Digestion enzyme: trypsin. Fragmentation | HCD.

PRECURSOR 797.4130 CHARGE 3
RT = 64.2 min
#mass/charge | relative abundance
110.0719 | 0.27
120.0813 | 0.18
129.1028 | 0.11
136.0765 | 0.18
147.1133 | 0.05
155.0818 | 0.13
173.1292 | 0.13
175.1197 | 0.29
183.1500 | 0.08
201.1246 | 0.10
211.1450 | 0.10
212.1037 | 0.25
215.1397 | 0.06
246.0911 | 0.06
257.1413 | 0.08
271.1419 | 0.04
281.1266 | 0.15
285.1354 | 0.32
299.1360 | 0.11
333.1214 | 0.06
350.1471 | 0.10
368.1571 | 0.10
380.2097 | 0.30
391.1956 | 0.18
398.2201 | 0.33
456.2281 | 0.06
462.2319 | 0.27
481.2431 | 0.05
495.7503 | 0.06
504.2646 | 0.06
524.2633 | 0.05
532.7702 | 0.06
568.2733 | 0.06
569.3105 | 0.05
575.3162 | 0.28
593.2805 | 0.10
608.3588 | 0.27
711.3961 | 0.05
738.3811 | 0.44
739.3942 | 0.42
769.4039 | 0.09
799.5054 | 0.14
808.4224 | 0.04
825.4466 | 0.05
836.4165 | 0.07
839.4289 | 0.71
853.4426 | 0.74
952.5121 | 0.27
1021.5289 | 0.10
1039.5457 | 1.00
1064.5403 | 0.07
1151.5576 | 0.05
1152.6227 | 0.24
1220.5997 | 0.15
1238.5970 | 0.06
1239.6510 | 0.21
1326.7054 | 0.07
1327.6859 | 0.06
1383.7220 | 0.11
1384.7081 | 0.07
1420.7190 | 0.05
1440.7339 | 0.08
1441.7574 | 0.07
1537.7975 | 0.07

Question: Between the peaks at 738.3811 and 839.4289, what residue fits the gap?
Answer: The peaks are 101.0478 apart, matching threonine (T) with residue mass 101.0477.

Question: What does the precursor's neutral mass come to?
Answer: M = (m/z − 1.00728) × 3 = 2389.217 Da.

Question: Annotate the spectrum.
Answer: imm H = 110.0719, imm F = 120.0813, imm Y = 136.0765, internal-PG = 155.0818, internal-SI-CO = 173.1292, y1 = 175.1197, internal-LP-CO = 183.1500, internal-SI = 201.1246, internal-LP = 211.1450, internal-NP = 212.1037, internal-LT = 215.1397, internal-MN = 246.0911, a2 = 257.1413, b2 = 285.1354, internal-PGGS = 299.1360, b3-H2O = 380.2097, y3 = 391.1956, b3 = 398.2201, internal-PIMN = 456.2281, y4 = 462.2319, b9-NH3++ = 495.7503, b9++ = 504.2646, b10-NH3++ = 524.2633, b10++ = 532.7702, y5 = 575.3162, b5 = 608.3588, y6 = 738.3811, b6 = 739.3942, y15++ = 769.4039, a7 = 825.4466, b7-NH3 = 836.4165, y7 = 839.4289, b7 = 853.4426, y8 = 952.5121, y9-H2O = 1021.5289, y9 = 1039.5457, b10 = 1064.5403, b11 = 1151.5576, y10 = 1152.6227, b12-H2O = 1220.5997, b12 = 1238.5970, y11 = 1239.6510, y12 = 1326.7054, y13 = 1383.7220, b14-H2O = 1420.7190, y14 = 1440.7339, y15 = 1537.7975

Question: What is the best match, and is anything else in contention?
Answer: HFLPIMNPGGSSISLTYIASER (99%)

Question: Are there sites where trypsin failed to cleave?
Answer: No missed cleavages.